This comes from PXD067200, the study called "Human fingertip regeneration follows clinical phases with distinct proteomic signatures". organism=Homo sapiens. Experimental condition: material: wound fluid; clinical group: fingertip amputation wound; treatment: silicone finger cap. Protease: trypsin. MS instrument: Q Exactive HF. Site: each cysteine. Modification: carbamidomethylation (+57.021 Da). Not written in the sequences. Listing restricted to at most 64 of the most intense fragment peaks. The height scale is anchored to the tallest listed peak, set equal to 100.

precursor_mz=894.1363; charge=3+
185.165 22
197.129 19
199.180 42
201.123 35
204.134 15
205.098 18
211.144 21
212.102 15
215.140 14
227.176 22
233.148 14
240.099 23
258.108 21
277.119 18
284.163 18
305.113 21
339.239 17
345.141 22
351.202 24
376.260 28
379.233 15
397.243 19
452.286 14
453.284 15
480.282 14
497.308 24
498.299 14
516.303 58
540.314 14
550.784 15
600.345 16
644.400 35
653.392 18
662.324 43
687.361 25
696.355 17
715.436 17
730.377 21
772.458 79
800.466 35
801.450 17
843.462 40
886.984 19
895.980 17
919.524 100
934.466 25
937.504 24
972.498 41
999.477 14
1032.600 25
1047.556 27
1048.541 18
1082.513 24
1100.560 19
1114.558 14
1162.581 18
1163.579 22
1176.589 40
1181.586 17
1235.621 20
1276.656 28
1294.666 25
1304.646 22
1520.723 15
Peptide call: GFPIKEDFLEQSEQLFGAKPVSLT, 0.99
Elemental formula: C124H190N28O38
Monoisotopic mass: 2679.3796 Da
Precursor mass error: +2.8 ppm
Share of listed intensity explained: 41%
Source protein: Alpha-2-antiplasmin (SERPINF2, P08697)
Residues: 171-194
Taxon: Homo sapiens
Observed mass: 2679.387 Da
Termini: one end was not made by the enzyme
Annotated peaks: y2+ at 233.148, y5+ at 516.303, y6+ at 644.400, y7+ at 715.436, y8+ at 772.458, y9+ at 919.524, y10+ at 1032.600, b2+ at 205.098, b8+ at 934.466, b9+ at 1047.556, b10+ at 1176.589, b11+ at 1304.646, b12++ at 696.355, b13+ at 1520.723, y2-H2O+ at 215.140, y5-H2O+ at 498.299, a11+ at 1276.656, int(PVS) at 284.163, int(PIK) at 339.239, int(EQS) at 345.141, int(PVSL) at 397.243, int(PIKEDF) at 730.377